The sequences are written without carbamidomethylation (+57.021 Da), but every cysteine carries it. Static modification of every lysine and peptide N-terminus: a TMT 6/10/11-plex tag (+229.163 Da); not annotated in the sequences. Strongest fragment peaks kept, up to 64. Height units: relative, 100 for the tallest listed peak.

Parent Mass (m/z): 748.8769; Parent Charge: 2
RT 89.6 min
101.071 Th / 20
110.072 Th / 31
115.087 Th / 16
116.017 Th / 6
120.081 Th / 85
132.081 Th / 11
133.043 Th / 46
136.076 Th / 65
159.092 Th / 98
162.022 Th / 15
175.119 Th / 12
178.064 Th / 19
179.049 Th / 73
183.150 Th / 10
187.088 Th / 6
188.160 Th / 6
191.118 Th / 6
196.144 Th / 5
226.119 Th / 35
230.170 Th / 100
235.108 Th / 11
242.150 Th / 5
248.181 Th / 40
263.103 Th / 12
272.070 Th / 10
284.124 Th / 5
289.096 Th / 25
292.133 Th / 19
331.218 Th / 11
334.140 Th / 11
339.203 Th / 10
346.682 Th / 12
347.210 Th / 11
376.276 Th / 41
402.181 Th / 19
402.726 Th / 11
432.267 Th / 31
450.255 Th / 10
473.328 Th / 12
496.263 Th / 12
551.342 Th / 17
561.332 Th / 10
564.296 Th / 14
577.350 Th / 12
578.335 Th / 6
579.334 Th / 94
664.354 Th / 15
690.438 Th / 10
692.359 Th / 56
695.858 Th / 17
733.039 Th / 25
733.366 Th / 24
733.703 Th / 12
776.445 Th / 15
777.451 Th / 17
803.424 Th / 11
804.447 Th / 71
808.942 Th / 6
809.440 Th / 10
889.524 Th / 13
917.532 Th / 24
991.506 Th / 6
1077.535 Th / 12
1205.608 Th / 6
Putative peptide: TTFPQLCQLC
Probability: 99%
Calculated monoisotopic mass: 1495.7366 Da; Matched intensity: 43%; Bond coverage: 7 of 9; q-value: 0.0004; Observed mass: 1495.739 Da; Order taken from the database: P4-Q5, C7-Q8
Matched peaks:
- 230.170: intact tag
- 579.334: b3
- 120.081: immonium F
- 179.049: y1
- 804.447: b5
- 133.043: immonium C(cam)
- 432.267: b2
- 917.532: b6
- 101.071: immonium Q
- 402.181: y3-H2O
- 292.133: y2
- 551.342: a3
- 776.445: a5
- 331.218: b1
- 339.203: internal PQL

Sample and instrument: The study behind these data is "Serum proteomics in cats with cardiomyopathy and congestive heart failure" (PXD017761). Organism of origin: Felis catus. Sample details: material: serum. Protease used: trypsin. Acquired on Q Exactive.